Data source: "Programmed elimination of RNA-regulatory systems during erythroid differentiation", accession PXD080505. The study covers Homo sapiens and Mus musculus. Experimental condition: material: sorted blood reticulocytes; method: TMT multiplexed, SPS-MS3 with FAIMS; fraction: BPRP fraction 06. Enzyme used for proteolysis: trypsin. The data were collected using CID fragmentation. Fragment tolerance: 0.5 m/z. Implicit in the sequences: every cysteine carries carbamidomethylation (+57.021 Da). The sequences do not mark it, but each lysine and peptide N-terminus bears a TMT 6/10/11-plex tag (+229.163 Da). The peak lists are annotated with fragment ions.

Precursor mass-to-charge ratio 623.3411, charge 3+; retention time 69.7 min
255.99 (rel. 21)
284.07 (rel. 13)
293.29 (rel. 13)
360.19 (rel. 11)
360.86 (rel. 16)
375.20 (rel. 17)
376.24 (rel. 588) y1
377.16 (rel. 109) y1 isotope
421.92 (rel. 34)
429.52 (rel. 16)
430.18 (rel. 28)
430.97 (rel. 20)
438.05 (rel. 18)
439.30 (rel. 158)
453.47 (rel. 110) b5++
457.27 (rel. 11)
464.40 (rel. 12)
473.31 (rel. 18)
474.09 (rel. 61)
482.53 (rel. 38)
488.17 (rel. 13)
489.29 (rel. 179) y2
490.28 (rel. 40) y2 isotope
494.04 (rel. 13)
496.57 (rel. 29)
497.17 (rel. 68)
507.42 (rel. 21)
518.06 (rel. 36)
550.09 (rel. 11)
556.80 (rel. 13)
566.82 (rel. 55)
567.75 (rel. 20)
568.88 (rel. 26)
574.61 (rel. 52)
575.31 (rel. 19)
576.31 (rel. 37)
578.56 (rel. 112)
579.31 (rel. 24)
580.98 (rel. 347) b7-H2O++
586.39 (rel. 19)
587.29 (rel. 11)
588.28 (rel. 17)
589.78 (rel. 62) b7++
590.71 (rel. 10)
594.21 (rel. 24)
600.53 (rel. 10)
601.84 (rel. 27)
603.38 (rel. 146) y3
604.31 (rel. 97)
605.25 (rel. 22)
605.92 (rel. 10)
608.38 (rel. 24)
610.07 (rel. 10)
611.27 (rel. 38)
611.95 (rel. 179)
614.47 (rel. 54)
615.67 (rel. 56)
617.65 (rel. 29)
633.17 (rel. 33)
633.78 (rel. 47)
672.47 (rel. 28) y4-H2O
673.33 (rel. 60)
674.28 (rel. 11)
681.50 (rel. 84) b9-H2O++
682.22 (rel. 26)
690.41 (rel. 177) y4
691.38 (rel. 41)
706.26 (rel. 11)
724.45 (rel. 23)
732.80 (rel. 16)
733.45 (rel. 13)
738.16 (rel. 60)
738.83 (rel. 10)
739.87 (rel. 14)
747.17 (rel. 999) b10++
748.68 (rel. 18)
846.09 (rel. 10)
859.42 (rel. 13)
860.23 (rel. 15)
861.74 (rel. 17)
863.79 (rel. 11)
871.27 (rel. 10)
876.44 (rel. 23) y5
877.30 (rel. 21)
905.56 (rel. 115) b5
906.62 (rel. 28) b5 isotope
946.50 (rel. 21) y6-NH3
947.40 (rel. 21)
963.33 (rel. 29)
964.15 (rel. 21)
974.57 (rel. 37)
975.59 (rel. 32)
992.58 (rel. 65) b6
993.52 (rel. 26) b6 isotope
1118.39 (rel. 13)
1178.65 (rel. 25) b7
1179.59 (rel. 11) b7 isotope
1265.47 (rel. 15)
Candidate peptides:
* YTQPWSWSNIK (99%)
Mods: only the fixed ones | Elemental formula: C83[13C]8H132N18[15N]2O22 | Monoisotopic mass: 1867.0034 Da | Mass error: -1.0 ppm | Matched intensity: 58% | Cleavages seen: 6 of 10 | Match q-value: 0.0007 | Protein's organism: Mus musculus | Order taken from the database: Y1-W5